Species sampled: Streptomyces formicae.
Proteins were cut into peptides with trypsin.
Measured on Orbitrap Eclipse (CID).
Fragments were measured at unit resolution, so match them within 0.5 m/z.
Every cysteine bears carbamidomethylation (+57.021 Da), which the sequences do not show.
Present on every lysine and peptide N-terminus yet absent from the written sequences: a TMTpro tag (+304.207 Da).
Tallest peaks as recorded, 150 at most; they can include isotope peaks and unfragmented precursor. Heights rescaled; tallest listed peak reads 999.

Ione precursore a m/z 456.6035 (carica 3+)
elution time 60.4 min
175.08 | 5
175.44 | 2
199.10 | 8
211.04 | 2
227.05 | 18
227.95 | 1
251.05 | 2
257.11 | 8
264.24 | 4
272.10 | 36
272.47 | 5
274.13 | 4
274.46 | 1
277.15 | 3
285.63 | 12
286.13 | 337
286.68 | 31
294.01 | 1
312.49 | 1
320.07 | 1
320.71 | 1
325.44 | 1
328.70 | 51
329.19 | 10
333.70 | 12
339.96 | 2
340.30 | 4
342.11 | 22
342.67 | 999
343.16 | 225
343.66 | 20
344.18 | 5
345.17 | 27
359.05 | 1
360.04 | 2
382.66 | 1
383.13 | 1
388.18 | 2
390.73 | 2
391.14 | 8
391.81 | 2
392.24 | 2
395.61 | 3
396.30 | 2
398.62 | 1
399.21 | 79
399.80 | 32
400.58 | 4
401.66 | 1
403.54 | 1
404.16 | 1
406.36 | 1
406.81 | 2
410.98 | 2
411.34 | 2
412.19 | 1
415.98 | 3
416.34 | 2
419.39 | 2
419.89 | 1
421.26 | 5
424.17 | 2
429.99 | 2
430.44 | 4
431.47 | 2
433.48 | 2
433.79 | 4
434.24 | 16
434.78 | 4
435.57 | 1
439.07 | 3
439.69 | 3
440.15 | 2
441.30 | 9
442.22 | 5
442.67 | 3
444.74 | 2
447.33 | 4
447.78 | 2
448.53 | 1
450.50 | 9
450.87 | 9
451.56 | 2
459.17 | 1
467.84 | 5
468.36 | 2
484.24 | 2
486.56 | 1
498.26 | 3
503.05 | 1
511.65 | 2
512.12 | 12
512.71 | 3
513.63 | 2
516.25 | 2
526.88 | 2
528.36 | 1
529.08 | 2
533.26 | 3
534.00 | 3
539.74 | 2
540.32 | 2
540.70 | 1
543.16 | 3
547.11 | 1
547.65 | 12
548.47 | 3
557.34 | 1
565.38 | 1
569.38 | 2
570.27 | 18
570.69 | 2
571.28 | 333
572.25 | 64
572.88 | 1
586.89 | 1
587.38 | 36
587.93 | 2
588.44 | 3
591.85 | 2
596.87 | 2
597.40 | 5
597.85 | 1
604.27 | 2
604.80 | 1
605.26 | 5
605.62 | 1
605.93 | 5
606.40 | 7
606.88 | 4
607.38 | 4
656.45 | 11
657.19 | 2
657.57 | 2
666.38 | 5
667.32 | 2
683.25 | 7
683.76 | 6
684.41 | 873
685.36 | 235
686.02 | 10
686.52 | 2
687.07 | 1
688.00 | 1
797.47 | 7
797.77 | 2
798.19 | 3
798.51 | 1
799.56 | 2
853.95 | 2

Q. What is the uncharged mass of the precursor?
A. By the relation M = (m/z − 1.00728) × 3, M is 1366.789 Da.

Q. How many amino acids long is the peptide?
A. Number of residues: 9.

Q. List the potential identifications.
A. EHLPELAVR, probability 99%

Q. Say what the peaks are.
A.
286.13: b2++
342.67: y6++ or b3++
345.17: y3
399.21: y7++
571.28: b2
572.25: b2 M+1
587.38: y5
684.41: y6 or b3